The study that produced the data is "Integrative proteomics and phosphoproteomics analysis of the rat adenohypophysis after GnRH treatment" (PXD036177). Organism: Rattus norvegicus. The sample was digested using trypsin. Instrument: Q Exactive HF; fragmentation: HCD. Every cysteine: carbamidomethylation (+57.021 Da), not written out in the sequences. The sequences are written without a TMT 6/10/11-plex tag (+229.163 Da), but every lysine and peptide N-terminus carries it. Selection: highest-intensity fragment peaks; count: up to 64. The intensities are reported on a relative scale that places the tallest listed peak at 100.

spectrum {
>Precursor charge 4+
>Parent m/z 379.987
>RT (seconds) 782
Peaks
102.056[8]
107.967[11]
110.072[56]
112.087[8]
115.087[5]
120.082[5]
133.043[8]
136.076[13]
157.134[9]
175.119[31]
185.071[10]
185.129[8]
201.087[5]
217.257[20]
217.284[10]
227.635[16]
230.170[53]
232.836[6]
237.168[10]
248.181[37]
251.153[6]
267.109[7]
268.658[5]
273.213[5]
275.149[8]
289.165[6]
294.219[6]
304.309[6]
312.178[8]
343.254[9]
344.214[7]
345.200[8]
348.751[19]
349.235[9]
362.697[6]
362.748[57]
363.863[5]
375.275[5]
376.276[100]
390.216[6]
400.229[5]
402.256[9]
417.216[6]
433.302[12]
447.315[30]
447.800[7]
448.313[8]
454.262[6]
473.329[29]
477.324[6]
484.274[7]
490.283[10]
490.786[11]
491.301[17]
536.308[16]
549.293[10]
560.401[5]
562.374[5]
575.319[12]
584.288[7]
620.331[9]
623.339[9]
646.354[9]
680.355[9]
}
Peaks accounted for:
376.28,y1 +K
536.31,y2 +C
268.66,y2^2+
623.34,y3 +S
680.36,y4 +G
294.22,b1^2+ +K
362.75,b2^2+ +H
447.80,b4^2+ +IG
110.07,immonium H
133.04,immonium C(cam)
230.17,cleaved tag
Peptide call: KHIGSCK
Probability correct: 99%
Other candidates: none
Chemical formula: C58[13C]12H120N15[15N]3O16S
Theoretical neutral mass: 1515.9164 Da
Explained intensity: 38%
Source protein: Adenosine 5'-monophosphoramidase HINT3 (Hint3, Q8K3P7)
Protein's organism: Rattus norvegicus
Neutral mass: 1515.919 Da
Order taken from the database: none